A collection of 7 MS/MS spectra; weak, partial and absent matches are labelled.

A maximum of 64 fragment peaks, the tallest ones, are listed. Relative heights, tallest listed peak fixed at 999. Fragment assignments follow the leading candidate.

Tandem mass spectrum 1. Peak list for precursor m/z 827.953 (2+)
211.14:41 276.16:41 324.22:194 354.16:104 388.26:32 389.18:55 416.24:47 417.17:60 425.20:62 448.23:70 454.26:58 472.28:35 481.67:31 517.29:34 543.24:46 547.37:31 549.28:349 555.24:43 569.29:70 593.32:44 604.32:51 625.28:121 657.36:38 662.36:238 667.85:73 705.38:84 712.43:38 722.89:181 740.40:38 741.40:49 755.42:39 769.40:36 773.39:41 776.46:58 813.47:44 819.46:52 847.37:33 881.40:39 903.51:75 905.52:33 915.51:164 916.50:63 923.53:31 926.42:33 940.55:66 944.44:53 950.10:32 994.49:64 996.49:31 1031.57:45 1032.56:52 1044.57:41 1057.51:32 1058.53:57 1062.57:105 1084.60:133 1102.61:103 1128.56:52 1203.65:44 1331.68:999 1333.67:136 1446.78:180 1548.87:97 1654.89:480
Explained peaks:
mz,ion
1331.68,y12
1654.89,parent
324.22,b3
722.89,y13++
915.51,y8
1062.57,y9
705.38,y6
417.17,int. PGDF
604.32,y5
593.32,b6
211.14,b2
1044.57,y9-H2O
740.40,b7
388.26,y3
Interpretation: PILPGDFPLTSELQK 0.99

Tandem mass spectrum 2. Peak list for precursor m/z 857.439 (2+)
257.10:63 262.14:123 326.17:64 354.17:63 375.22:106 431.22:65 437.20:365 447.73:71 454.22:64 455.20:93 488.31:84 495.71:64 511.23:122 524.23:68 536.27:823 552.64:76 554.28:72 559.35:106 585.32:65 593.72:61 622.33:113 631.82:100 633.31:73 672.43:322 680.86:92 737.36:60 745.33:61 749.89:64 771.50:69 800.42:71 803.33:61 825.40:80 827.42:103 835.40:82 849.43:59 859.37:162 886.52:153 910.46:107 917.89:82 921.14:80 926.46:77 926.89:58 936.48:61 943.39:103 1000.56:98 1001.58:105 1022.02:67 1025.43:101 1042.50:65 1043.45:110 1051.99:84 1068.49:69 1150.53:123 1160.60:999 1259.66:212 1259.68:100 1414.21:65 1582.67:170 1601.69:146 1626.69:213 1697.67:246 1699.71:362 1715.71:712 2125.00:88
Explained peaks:
mz,ion
1160.60,y10
536.27,b5-H2O
437.20,b4-H2O
672.43,y6
1259.66,y11
886.52,y8
262.14,y2
375.22,y3
559.35,y5
943.39,b8
1025.43,b9-NH3
1000.56,y9
680.86,y12++
488.31,y4
554.28,b5
771.50,y7
326.17,a3
354.17,b3
Interpretation: [Glu->pyro-Glu]-ELETVC[Carbamidomethyl]NDVLALLDK 0.70

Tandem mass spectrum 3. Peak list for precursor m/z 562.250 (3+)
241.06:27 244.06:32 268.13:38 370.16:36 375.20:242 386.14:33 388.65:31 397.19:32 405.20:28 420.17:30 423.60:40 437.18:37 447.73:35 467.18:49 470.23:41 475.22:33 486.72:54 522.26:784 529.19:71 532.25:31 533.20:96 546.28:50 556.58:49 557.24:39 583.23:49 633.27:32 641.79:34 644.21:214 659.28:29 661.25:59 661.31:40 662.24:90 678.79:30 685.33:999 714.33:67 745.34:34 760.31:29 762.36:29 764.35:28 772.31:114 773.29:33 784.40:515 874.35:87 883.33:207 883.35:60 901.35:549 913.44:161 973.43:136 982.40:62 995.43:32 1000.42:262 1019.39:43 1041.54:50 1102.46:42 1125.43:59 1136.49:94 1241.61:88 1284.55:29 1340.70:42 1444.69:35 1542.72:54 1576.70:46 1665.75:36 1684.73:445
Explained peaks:
mz,ion
685.33,y5
522.26,y4
901.35,b7
784.40,y6
1684.73,parent
1000.42,b8
375.20,y3
644.21,b5
913.44,y7
772.31,b6
533.20,int. C[Carbamidomethyl]DKE
529.19,b4
714.33,y11-NH3++
982.40,b8-H2O
883.35,b7-H2O
1041.54,y8
556.58,parent-NH3+++
1444.69,y11
241.06,b2
Interpretation: C[Pyro-carbamidomethyl]PKC[Carbamidomethyl]DKEVYFAER 0.75

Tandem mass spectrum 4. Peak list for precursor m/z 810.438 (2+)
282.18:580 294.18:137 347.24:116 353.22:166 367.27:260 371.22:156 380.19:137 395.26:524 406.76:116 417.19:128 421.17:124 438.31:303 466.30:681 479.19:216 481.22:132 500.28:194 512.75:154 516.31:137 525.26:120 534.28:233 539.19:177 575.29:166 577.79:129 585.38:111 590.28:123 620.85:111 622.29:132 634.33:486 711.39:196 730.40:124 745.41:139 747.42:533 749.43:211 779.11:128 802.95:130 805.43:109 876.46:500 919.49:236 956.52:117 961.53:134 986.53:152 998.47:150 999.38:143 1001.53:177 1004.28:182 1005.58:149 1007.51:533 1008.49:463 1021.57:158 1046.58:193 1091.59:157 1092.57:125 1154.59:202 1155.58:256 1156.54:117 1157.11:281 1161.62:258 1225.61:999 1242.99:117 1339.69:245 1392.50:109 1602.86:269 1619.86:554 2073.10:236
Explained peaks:
mz,ion
1225.61,y10
466.30,b5
282.18,b3
1619.86,parent
747.42,y6
1007.51,y8
395.26,b4
876.46,y7
634.33,y5
438.31,a5
367.27,a4
986.53,b9
577.79,y9++
417.19,y3-NH3
730.40,y6-NH3
Interpretation: PLALAFMELTVMQR 0.99

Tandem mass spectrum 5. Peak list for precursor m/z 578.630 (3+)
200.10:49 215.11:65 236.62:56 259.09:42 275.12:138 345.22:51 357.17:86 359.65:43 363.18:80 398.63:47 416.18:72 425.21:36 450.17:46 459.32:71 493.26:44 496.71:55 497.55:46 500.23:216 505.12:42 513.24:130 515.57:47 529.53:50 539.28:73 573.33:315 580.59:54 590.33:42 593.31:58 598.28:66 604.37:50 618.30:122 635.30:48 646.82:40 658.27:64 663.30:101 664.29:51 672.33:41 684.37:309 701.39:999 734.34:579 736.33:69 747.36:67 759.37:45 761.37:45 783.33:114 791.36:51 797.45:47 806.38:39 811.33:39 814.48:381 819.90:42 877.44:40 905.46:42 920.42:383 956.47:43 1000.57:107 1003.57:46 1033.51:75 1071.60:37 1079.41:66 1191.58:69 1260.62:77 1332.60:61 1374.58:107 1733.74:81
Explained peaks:
mz,ion
701.39,y6
734.34,b6
920.42,b7
814.48,y7
573.33,y5
684.37,y6-NH3
500.23,b4
275.12,b2
1000.57,y8
663.30,b5
357.17,int. LQD
363.18,int. HPQ
1033.51,b8
345.22,y3
635.30,a5
797.45,y7-NH3
1071.60,y9
Interpretation: HHPQYAWLQDLGLR 0.99

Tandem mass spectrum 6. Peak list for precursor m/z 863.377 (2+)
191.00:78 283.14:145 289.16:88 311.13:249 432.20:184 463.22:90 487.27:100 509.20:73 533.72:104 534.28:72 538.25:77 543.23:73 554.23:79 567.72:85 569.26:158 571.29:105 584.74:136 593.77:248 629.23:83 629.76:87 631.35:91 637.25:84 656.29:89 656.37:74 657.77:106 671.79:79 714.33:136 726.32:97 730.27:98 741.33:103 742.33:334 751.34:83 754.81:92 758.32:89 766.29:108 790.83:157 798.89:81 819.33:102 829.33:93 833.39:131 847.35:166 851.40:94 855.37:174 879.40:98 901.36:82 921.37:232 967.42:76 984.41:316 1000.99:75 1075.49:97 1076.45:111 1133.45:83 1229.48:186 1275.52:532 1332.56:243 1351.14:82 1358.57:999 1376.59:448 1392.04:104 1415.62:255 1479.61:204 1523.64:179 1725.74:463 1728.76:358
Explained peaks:
mz,ion
1358.57,b11-H2O
1275.52,b10
1725.74,parent
1376.59,b11
742.33,b5
984.41,y9
1415.62,y12
311.13,b2
432.20,int. FFH
847.35,y8
569.26,int. FFHH
283.14,a2
714.33,a5
879.40,b6
851.40,a6
Interpretation: YFFFHHSHGDTMTV 0.65

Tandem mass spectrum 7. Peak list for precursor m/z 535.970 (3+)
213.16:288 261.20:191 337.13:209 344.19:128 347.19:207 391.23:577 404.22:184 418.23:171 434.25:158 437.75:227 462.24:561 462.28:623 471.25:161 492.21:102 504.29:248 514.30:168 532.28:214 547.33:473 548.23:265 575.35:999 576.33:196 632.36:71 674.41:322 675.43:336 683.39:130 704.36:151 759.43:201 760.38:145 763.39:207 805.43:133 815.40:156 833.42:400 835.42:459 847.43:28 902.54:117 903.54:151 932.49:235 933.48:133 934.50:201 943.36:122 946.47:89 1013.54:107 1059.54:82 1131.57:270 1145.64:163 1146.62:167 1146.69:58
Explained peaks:
mz,ion
575.35,y5
462.28,y4
391.23,y3
462.24,b5
833.42,b8
932.49,b9
759.43,y14-NH3++
434.25,a5
815.40,b8-H2O
704.36,b7
902.54,y8
1013.54,b10-H2O
632.36,y11-H2O++
Interpretation: ALT[Dehydrated]GHLEEVVLAMLK 0.65 or ALTGHLE[Dehydrated]EVVLAMLK 0.10

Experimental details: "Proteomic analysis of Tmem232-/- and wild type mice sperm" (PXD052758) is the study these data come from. Organism of origin: Mus musculus. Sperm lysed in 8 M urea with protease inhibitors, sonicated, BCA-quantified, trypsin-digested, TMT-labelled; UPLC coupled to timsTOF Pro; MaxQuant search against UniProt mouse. For digestion, trypsin was used. MS used: timsTOF Pro. Peaks come from MaxQuant's processed lists, in which most multiply charged fragments are given as 1+.